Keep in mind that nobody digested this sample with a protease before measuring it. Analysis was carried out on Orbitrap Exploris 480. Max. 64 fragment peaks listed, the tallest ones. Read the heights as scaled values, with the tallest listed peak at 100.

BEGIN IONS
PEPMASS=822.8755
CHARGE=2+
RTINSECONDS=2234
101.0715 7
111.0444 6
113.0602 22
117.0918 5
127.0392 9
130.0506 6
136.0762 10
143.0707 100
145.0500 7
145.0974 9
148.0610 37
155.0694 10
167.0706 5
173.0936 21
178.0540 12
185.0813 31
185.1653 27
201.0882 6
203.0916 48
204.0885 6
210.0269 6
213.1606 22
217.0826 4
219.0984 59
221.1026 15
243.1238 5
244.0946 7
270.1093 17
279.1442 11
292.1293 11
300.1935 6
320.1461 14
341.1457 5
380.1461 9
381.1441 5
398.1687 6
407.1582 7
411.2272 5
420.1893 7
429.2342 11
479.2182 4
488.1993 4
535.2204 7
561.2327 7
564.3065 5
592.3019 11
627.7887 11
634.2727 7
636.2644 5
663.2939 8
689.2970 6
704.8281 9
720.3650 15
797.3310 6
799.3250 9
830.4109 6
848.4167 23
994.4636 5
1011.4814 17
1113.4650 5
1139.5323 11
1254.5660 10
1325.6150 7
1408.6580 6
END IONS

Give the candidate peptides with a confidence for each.
- LVSEYQQYQDATAE	99%

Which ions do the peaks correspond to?
148.0610 y1 +E; 219.0984 y2 +A; 320.1461 y3 +T; 634.2727 y6 +QDA; 797.3310 y7 +Y; 213.1606 b2 +LV; 300.1935 b3 +S; 429.2342 b4 +E; 592.3019 b5 +Y; 720.3650 b6 +Q; 848.4167 b7 +Q; 1011.4814 b8 +Y; 1139.5323 b9 +Q; 1254.5660 b10 +D; 1325.6150 b11 +A; 130.0506 y1-H2O; 201.0882 y2-H2O; 488.1993 y5-H2O; 411.2272 b4-H2O; 830.4109 b7-H2O; 994.4636 b8-NH3; 1408.6580 b12-H2O; 185.1653 a2; 564.3065 a5; 145.0974 int(AT-CO); 173.0936 int(AT); 217.0826 int(SE); 244.0946 int(QD); 292.1293 int(YQ); 380.1461 int(SEY); 407.1582 int(YQD); 420.1893 int(YQQ); 479.2182 int(VSEY); 535.2204 int(QYQD); 101.0715 imm. Q; 136.0762 imm. Y

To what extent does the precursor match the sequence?
The error is +3.0 ppm relative to the theoretical m/z of 822.8730.

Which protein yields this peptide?
Tubulin beta-3 chain (TUBB3, Q13509), residues 418 to 431; number of other genes with the same peptide: 5.

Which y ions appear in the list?
y1, y2, y3, y6 and y7.

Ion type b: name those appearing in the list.
b2, b3, b4, b5, b6, b7, b8, b9, b10 and b11.